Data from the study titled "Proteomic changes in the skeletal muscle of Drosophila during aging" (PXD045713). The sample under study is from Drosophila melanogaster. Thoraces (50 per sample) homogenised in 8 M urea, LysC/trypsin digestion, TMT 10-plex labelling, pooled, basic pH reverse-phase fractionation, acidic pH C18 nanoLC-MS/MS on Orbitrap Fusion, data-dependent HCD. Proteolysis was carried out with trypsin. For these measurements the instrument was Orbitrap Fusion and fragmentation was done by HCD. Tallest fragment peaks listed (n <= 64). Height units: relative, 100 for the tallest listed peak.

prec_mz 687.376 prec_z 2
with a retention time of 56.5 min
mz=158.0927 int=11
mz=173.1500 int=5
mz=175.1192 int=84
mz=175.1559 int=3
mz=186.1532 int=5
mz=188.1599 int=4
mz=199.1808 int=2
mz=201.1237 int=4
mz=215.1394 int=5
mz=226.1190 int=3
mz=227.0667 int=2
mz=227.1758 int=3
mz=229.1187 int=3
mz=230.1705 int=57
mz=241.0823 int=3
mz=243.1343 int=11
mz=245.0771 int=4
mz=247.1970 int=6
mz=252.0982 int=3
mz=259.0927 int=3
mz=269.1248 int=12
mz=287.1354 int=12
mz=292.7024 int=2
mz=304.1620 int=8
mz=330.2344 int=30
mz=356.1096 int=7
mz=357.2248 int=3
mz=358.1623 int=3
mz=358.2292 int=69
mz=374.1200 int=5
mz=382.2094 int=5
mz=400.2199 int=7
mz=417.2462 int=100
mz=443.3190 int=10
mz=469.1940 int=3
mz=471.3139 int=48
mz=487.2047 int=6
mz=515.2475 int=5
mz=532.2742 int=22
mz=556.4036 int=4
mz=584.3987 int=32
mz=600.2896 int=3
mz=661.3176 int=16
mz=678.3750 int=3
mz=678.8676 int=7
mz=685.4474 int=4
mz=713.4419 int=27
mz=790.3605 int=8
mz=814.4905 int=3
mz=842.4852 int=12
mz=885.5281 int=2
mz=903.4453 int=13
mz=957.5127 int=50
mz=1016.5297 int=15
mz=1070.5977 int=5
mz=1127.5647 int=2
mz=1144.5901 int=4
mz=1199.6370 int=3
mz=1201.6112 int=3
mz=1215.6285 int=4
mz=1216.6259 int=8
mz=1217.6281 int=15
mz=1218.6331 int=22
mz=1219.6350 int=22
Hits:
1. [TMT6plex]-QLIEEDLER | 70%
2. other | 30%
Measured neutral mass: 1372.737 Da
Peaks accounted for: 158.0927 [y1-NH3]; 175.1192 [y1]; 199.1808 [internal LI-CO]; 201.1237 [internal DL-CO]; 215.1394 [internal IE-CO]; 227.0667 [internal ED-H2O]; 227.1758 [internal LI]; 229.1187 [internal DL]; 230.1705 [whole tag]; 241.0823 [internal EE-H2O]; 243.1343 [internal IE]; 245.0771 [internal ED]; 259.0927 [internal EE]; 287.1354 [y2-NH3]; 304.1620 [y2]; 330.2344 [a1]; 356.1096 [internal EED-H2O]; 358.1623 [internal EDL]; 358.2292 [b1]; 374.1200 [internal EED]; 400.2199 [y3-NH3]; 417.2462 [y3]; 443.3190 [a2]; 471.3139 [b2]; 487.2047 [internal IEED]; 515.2475 [y4-NH3]; 532.2742 [y4]; 556.4036 [a3]; 584.3987 [b3]; 661.3176 [y5]; 678.3750 [precursor-H2O++]; 678.8676 [precursor-NH3++]; 685.4474 [a4]; 713.4419 [b4]; 790.3605 [y6]; 814.4905 [a5]; 842.4852 [b5]; 903.4453 [y7]; 957.5127 [b6]; 1016.5297 [y8]; 1070.5977 [b7]; 1199.6370 [b8]